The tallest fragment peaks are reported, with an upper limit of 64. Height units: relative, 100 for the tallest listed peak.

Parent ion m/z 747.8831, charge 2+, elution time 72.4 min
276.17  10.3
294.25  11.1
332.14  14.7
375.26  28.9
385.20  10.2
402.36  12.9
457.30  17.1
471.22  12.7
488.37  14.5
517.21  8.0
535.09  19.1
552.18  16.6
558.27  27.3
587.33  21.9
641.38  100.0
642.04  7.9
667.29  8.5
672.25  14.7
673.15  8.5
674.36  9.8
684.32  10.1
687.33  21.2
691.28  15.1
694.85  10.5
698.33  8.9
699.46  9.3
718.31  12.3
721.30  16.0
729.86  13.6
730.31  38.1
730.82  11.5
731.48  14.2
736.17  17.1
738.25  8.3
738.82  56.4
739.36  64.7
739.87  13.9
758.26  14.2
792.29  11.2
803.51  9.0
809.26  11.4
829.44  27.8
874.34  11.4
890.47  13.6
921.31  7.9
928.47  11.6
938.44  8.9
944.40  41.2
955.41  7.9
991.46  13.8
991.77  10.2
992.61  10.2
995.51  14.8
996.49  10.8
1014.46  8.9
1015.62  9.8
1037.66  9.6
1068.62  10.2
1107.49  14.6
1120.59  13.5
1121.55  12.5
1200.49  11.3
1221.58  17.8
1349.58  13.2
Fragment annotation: 488.37 = y4, 803.51 = y7 +SEV, 402.36 = y7^2, 991.46 = y9 +TS, 699.46 = y6-17, 674.36 = b7-18, 375.26 = b4 or y3, 587.33 = y5 or b6-18, 890.47 = y8 or b9-18, 1120.59 = y10 or b11, 738.82 = parent-18^2
First choice: LSSSETSSEVLSLR, near certain
Modified residues: none
Calculated mass: 1493.7573 Da
Error: -3.8 ppm
Cleavages seen: 3 of 13
Protein match: PPM-type phosphatase domain-containing protein (AB1Y20_016612, A0AB34IC57)
Residues the ladder does not order: L1-E5, T6-S7, S8-V10, L11-R14

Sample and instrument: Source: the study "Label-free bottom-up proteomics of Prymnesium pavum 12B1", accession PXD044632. This one is from Prymnesium parvum. The sample: strain: 12B1; material: lyophilized cell pellet; extract: tryptic peptides (urea/SDS lysate). Cleaved with trypsin. Mass spectrometer Orbitrap Fusion, fragmentation CID. Fragments were measured at unit resolution, so match them within 0.5 m/z.